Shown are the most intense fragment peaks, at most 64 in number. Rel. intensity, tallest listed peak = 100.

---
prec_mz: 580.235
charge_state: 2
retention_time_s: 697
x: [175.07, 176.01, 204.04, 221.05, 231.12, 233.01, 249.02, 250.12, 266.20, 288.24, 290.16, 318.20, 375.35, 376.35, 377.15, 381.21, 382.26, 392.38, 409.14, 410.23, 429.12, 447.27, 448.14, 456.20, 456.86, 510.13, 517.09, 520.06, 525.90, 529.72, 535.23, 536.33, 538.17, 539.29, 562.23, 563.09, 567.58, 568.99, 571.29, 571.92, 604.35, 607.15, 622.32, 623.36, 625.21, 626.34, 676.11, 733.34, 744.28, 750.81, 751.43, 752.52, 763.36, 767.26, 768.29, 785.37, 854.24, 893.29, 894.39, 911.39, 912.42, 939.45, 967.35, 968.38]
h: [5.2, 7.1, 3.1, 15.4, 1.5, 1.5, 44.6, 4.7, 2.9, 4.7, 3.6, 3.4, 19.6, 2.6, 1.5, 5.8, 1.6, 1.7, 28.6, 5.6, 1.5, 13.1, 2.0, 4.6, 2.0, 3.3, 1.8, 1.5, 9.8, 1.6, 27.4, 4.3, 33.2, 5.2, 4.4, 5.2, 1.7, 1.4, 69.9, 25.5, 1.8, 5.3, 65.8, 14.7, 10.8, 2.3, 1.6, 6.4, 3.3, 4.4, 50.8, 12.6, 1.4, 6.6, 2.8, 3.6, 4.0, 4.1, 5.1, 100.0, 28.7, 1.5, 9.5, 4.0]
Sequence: [-17.0265]-QHC[+57.0215]ESC[+57.0215]SIR (0.99)
Modifications: cyclisation to pyroglutamate on the N-terminus, carbamidomethylation on C3 and carbamidomethylation on C6; Calculated monoisotopic mass: 1158.4546 Da; Share of listed intensity explained: 84%; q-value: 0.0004; Protein: RNA-binding protein involved in heterochromatin assembly dri1 (dri1, O13801); Protein positions: 49-57; Order taken from the database: Q1-H2
Marked peaks: y1 at 175.07, y2 at 288.24, y3 at 375.35, y4 at 535.23, y5 at 622.32, y6 at 751.43, y7 at 911.39, y7++ at 456.20, b2 at 249.02, b3 at 409.14, b4 at 538.17, b5 at 625.21, b6 at 785.37, y6-H2O at 733.34, y7-H2O at 893.29, y7-NH3 at 894.39, y7-H2O++ at 447.27, b2-H2O at 231.12, b5-H2O at 607.15, b6-H2O at 767.26, b7-H2O at 854.24, b8-H2O at 967.35, a2 at 221.05, a3 at 381.21, precursor-H2O++ at 571.29, b3 13C at 410.23, y4 13C at 536.33, b4 13C at 539.29, y5 13C at 623.36, b5 13C at 626.34, y6 13C at 752.52, y7 13C at 912.42

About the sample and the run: The sample is from Schizosaccharomyces pombe. The sample: treatment: Dri1-Rhs1 complex pull-down. Protease used: trypsin. Data were collected on LTQ Orbitrap. Expect fragment mass errors of up to 0.5 m/z.